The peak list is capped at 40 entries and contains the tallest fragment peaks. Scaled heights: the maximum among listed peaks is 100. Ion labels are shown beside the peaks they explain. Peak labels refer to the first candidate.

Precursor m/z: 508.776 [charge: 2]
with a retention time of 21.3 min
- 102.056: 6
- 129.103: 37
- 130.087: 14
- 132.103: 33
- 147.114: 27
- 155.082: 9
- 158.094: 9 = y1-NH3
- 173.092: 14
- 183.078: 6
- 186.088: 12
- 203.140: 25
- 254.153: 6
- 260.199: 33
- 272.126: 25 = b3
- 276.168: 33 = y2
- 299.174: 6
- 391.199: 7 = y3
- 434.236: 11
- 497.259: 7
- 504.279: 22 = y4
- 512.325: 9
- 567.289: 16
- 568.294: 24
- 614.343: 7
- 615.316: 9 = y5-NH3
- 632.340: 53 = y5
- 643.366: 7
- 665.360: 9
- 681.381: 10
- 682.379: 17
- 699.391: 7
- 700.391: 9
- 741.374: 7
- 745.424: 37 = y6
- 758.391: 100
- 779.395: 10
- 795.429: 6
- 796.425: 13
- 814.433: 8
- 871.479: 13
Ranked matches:
* GDVLQIDTR (confidence 99%)
Modified residues: none
Chemical formula: C42H73N13O16
Explained intensity: 27%
Backbone bonds with an ion: 5 of 8
Observed mass: 1015.537 Da
Order taken from the database: G1-V3, T8-R9

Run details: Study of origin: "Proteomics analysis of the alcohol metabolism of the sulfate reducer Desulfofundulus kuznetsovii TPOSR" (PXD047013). The analysed material came from Desulfofundulus sp. TPOSR. Recorded for this sample: strain: TPOSR (DSM 110707); genome: GCF_011393055.1; material: cells; treatment: methanol (20 mM) as electron donor; time: mid-exponential phase. Protease for the digest: trypsin. Instrument and fragmentation method: Orbitrap Exploris 480, HCD.